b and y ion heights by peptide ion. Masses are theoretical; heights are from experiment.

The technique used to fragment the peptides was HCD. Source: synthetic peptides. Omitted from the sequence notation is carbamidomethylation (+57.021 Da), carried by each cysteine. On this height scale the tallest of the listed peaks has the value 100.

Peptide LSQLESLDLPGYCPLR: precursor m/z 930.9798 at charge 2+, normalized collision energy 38
	mz: 175.119 | I: 95 | annotation: y1
	mz: 201.123 | I: 38 | annotation: b2
	mz: 329.182 | I: 22 | annotation: b3
	mz: 545.286 | I: 23 | annotation: y4
	mz: 765.371 | I: 21 | annotation: y6
	mz: 862.424 | I: 100 | annotation: y7
	mz: 975.508 | I: 71 | annotation: y8
	mz: 1090.535 | I: 38 | annotation: y9
	mz: 1290.651 | I: 36 | annotation: y11
	mz: 1419.694 | I: 18 | annotation: y12

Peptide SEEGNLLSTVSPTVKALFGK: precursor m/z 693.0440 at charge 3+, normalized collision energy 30
	mz: 147.113 | I: 43 | annotation: y1
	mz: 204.134 | I: 19 | annotation: y2
	mz: 217.082 | I: 100 | annotation: b2
	mz: 268.166 | I: 13 | annotation: y5^2
	mz: 346.124 | I: 12 | annotation: b3
	mz: 351.203 | I: 14 | annotation: y3
	mz: 480.797 | I: 29 | annotation: y9^2
	mz: 524.313 | I: 33 | annotation: y10^2
	mz: 573.848 | I: 16 | annotation: y11^2
	mz: 624.372 | I: 14 | annotation: y12^2
	mz: 663.419 | I: 26 | annotation: y6
	mz: 667.888 | I: 99 | annotation: y13^2
	mz: 724.430 | I: 75 | annotation: y14^2
	mz: 780.972 | I: 26 | annotation: y15^2
	mz: 866.504 | I: 39 | annotation: y17^2
	mz: 931.025 | I: 54 | annotation: y18^2
	mz: 960.588 | I: 58 | annotation: y9
	mz: 1047.620 | I: 60 | annotation: y10
	mz: 1146.688 | I: 18 | annotation: y11
	mz: 1334.768 | I: 23 | annotation: y13

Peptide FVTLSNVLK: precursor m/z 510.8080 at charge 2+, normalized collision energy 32
	mz: 147.113 | I: 6 | annotation: y1
	mz: 247.144 | I: 33 | annotation: b2
	mz: 260.197 | I: 9 | annotation: y2
	mz: 337.216 | I: 1 | annotation: y6^2
	mz: 348.192 | I: 6 | annotation: b3
	mz: 359.265 | I: 5 | annotation: y3
	mz: 387.740 | I: 1 | annotation: y7^2
	mz: 437.274 | I: 1 | annotation: y8^2
	mz: 461.276 | I: 1 | annotation: b4
	mz: 473.308 | I: 5 | annotation: y4
	mz: 548.308 | I: 1 | annotation: b5
	mz: 560.340 | I: 27 | annotation: y5
	mz: 673.424 | I: 16 | annotation: y6
	mz: 761.419 | I: 1 | annotation: b7
	mz: 774.472 | I: 100 | annotation: y7
	mz: 873.540 | I: 8 | annotation: y8

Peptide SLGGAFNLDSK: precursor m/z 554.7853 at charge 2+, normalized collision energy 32
	mz: 147.113 | I: 2 | annotation: y1
	mz: 201.123 | I: 41 | annotation: b2
	mz: 234.145 | I: 14 | annotation: y2
	mz: 258.145 | I: 6 | annotation: b3
	mz: 315.166 | I: 2 | annotation: b4
	mz: 349.172 | I: 13 | annotation: y3
	mz: 362.187 | I: 1 | annotation: y6^2
	mz: 386.203 | I: 2 | annotation: b5
	mz: 397.706 | I: 1 | annotation: y7^2
	mz: 426.217 | I: 1 | annotation: y8^2
	mz: 454.727 | I: 1 | annotation: y9^2
	mz: 462.256 | I: 9 | annotation: y4
	mz: 511.269 | I: 2 | annotation: y10^2
	mz: 533.272 | I: 1 | annotation: b6
	mz: 576.299 | I: 14 | annotation: y5
	mz: 647.315 | I: 1 | annotation: b7
	mz: 723.367 | I: 18 | annotation: y6
	mz: 760.399 | I: 1 | annotation: b8
	mz: 794.404 | I: 7 | annotation: y7
	mz: 851.426 | I: 12 | annotation: y8
	mz: 875.426 | I: 1 | annotation: b9
	mz: 908.447 | I: 100 | annotation: y9
	mz: 1021.531 | I: 1 | annotation: y10

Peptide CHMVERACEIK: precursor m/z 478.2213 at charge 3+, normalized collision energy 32
	mz: 147.113 | I: 100 | annotation: y1
	mz: 260.197 | I: 50 | annotation: y2
	mz: 298.097 | I: 87 | annotation: b2
	mz: 388.708 | I: 4 | annotation: y6^2
	mz: 389.239 | I: 1 | annotation: y3
	mz: 407.178 | I: 5 | annotation: b6^2
	mz: 429.137 | I: 25 | annotation: b3
	mz: 453.229 | I: 7 | annotation: y7^2
	mz: 502.763 | I: 22 | annotation: y8^2
	mz: 522.712 | I: 28 | annotation: b8^2
	mz: 528.206 | I: 6 | annotation: b4
	mz: 549.270 | I: 3 | annotation: y4
	mz: 568.284 | I: 73 | annotation: y9^2
	mz: 587.234 | I: 62 | annotation: b9^2
	mz: 620.307 | I: 4 | annotation: y5
	mz: 636.813 | I: 16 | annotation: y10^2
	mz: 643.776 | I: 6 | annotation: b10^2
	mz: 657.248 | I: 2 | annotation: b5
	mz: 776.408 | I: 1 | annotation: y6
	mz: 884.387 | I: 1 | annotation: b7
	mz: 905.451 | I: 3 | annotation: y7
	mz: 1004.519 | I: 3 | annotation: y8
	mz: 1044.417 | I: 1 | annotation: b8
	mz: 1135.560 | I: 2 | annotation: y9
	mz: 1173.460 | I: 7 | annotation: b9

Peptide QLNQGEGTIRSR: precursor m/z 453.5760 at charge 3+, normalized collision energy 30
	mz: 175.119 | I: 2 | annotation: y1
	mz: 242.150 | I: 3 | annotation: b2
	mz: 262.151 | I: 2 | annotation: y2
	mz: 266.172 | I: 1 | annotation: y4^2
	mz: 316.696 | I: 1 | annotation: y5^2
	mz: 345.206 | I: 29 | annotation: y6^2
	mz: 356.193 | I: 5 | annotation: b3
	mz: 409.728 | I: 8 | annotation: y7^2
	mz: 438.238 | I: 73 | annotation: y8^2
	mz: 502.268 | I: 29 | annotation: y9^2
	mz: 559.289 | I: 100 | annotation: y10^2
	mz: 592.805 | I: 2 | annotation: b11^2
	mz: 615.831 | I: 19 | annotation: y11^2
	mz: 689.405 | I: 1 | annotation: y6
	mz: 875.469 | I: 1 | annotation: y8

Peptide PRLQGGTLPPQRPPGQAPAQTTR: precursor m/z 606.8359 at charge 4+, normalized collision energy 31
	mz: 175.119 | I: 4 | annotation: y1
	mz: 254.161 | I: 1 | annotation: b2
	mz: 305.177 | I: 1 | annotation: b6^2
	mz: 337.185 | I: 7 | annotation: y6^2
	mz: 355.701 | I: 5 | annotation: b7^2
	mz: 367.245 | I: 1 | annotation: b3
	mz: 372.704 | I: 1 | annotation: y7^2
	mz: 412.243 | I: 3 | annotation: b8^2
	mz: 460.769 | I: 2 | annotation: b9^2
	mz: 495.304 | I: 2 | annotation: b4
	mz: 502.271 | I: 15 | annotation: y14^3
	mz: 505.273 | I: 2 | annotation: y4
	mz: 534.622 | I: 85 | annotation: y15^3
	mz: 562.296 | I: 1 | annotation: y11^2
	mz: 576.310 | I: 2 | annotation: y5
	mz: 609.347 | I: 2 | annotation: b6
	mz: 640.347 | I: 1 | annotation: y12^2
	mz: 673.363 | I: 11 | annotation: y6
	mz: 704.376 | I: 8 | annotation: y13^2
	mz: 710.394 | I: 24 | annotation: b7
	mz: 744.400 | I: 3 | annotation: y7
	mz: 752.903 | I: 75 | annotation: y14^2
	mz: 801.429 | I: 100 | annotation: y15^2
	mz: 823.478 | I: 29 | annotation: b8
	mz: 840.968 | I: 2 | annotation: b16^2
	mz: 876.487 | I: 2 | annotation: b17^2
	mz: 929.480 | I: 2 | annotation: y9
	mz: 1123.585 | I: 2 | annotation: y11

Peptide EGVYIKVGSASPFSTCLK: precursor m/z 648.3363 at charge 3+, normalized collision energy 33
	mz: 147.113 | I: 10 | annotation: y1
	mz: 187.071 | I: 30 | annotation: b2
	mz: 260.197 | I: 7 | annotation: y2
	mz: 286.140 | I: 14 | annotation: b3
	mz: 420.228 | I: 18 | annotation: y3
	mz: 426.718 | I: 80 | annotation: y7^2
	mz: 449.203 | I: 6 | annotation: b4
	mz: 470.234 | I: 5 | annotation: y8^2
	mz: 521.275 | I: 15 | annotation: y4
	mz: 562.287 | I: 4 | annotation: b5
	mz: 608.307 | I: 80 | annotation: y5
	mz: 691.361 | I: 19 | annotation: y13^2
	mz: 747.903 | I: 4 | annotation: y14^2
	mz: 755.376 | I: 70 | annotation: y6
	mz: 789.451 | I: 5 | annotation: b7
	mz: 829.435 | I: 7 | annotation: y15^2
	mz: 852.428 | I: 100 | annotation: y7
	mz: 939.460 | I: 19 | annotation: y8
	mz: 1004.541 | I: 2 | annotation: b10
	mz: 1010.498 | I: 4 | annotation: y9
	mz: 1091.573 | I: 3 | annotation: b11
	mz: 1097.530 | I: 3 | annotation: y10
	mz: 1154.551 | I: 17 | annotation: y11
	mz: 1253.620 | I: 11 | annotation: y12
	mz: 1381.714 | I: 1 | annotation: y13